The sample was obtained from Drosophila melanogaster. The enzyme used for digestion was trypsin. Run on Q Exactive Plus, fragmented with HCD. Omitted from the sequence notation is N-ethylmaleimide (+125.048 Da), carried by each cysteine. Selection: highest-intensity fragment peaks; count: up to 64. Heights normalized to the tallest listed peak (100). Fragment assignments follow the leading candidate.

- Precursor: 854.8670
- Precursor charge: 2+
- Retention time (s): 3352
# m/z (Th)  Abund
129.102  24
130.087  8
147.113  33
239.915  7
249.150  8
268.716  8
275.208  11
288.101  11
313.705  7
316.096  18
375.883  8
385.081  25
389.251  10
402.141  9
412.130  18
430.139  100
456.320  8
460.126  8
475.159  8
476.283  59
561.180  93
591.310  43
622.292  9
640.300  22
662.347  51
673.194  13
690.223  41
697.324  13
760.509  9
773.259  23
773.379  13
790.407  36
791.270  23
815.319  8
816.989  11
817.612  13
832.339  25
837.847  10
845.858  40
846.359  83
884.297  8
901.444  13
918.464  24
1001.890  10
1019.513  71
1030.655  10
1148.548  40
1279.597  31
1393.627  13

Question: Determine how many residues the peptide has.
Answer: Peptide length = 14 residues.

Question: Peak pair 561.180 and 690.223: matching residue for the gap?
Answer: Here the gap is 129.043, a match for glutamate (E) with its residue mass of 129.043.

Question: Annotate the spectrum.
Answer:
129.102: y1-H2O
130.087: y1-NH3
147.113: y1
275.208: y2
288.101: a2
316.096: b2
389.251: y3
402.141: a3
412.130: b3-H2O
430.139: b3
476.283: y4
561.180: b4
591.310: y5
640.300: y11++
662.347: y6
673.194: b5-NH3
690.223: b5
697.324: y12++
773.259: b6-H2O
773.379: y7-NH3
790.407: y7
791.270: b6
845.858: p-H2O++
846.359: p-NH3++
901.444: y8-NH3
918.464: y8
1019.513: y9
1148.548: y10
1279.597: y11
1393.627: y12

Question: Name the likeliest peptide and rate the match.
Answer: CSNMETQQADSNKK (confidence 0.99)